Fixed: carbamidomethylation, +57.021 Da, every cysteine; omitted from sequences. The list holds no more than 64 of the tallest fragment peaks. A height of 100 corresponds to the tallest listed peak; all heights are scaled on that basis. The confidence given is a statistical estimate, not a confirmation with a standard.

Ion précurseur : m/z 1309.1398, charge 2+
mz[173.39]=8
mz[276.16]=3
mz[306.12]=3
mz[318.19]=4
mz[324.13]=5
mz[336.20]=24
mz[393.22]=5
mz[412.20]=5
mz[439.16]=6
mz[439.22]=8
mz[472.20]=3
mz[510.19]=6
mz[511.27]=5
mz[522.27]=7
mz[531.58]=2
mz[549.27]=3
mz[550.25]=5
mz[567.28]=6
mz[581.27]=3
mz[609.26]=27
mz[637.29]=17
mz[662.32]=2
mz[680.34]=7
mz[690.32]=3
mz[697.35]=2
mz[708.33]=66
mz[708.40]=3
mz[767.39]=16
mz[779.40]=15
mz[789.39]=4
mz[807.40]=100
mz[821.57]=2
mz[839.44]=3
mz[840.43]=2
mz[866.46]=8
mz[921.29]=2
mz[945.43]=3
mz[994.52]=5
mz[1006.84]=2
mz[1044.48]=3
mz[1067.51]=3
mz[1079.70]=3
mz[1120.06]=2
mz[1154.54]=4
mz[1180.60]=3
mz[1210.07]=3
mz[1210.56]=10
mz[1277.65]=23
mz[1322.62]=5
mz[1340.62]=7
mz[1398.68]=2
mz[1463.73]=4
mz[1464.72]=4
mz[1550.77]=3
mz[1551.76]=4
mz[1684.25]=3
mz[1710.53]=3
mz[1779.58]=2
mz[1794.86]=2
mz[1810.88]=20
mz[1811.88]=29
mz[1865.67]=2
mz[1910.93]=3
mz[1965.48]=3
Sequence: VVHGEDAVPYSWPWQVSLQYEK (confidence 0.99)
Mods: none
Theoretical neutral mass: 2616.2649 Da
Matched intensity: 80%
Bond coverage: 17 of 21
Peaks accounted for:
y2	276.16
HGE-H2O internal	306.12
b3-H2O	318.19
HGE internal	324.13
b3	336.20
b4	393.22
PWQ internal	412.20
HGED internal	439.16
y3	439.22
PWQV internal	511.27
b5	522.27
y4-H2O	549.27
y4-NH3	550.25
y4	567.28
b6	637.29
b7-H2O	690.32
b7	708.33
y6	767.39
a8	779.40
b8-H2O	789.39
b8	807.40
y7	866.46
y8	994.52
b10	1067.51
b11	1154.54
y9	1180.60
y20^2+	1210.07
y20^2+ isotope	1210.56
y10	1277.65
b12-H2O	1322.62
b12	1340.62
y11	1463.73
y11 isotope	1464.72
y12	1550.77
y12 isotope	1551.76
y14	1810.88
y14 isotope	1811.88

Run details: Enzyme used for proteolysis: trypsin. The measurements used Orbitrap Fusion as the mass spectrometer and HCD for fragmentation.